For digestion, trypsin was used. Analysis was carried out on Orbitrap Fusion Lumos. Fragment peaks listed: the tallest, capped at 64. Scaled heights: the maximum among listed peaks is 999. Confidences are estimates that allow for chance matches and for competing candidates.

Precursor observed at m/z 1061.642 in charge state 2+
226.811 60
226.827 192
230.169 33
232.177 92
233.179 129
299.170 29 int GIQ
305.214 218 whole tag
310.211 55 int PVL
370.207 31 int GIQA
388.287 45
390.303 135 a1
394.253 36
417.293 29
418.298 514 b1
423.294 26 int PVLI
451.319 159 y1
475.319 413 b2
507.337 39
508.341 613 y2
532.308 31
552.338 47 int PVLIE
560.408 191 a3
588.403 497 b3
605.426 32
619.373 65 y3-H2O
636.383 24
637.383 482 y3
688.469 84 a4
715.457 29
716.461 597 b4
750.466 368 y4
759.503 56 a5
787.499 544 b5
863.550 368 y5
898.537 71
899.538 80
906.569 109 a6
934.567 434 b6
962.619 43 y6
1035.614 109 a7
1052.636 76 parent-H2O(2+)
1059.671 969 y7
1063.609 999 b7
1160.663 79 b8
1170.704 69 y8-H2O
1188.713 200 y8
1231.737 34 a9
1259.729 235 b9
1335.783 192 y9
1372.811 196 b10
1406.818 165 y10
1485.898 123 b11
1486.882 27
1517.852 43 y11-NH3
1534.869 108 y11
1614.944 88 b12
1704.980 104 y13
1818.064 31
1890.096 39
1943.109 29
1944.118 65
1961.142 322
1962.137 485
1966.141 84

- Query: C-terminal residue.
  That is lysine (K).

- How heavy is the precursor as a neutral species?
  Subtract 1.00728 from the m/z and multiply the result by 2: 2121.269 Da.

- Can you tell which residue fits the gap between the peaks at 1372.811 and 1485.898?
  Between the peaks lies a gap of 113.087, matching leucine or isoleucine (L/I), for which the residue mass is 113.084.

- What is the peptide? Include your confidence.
  (+304.21)-LGIQAFEPVLIEGK(+304.21)
Estimated confidence: 99%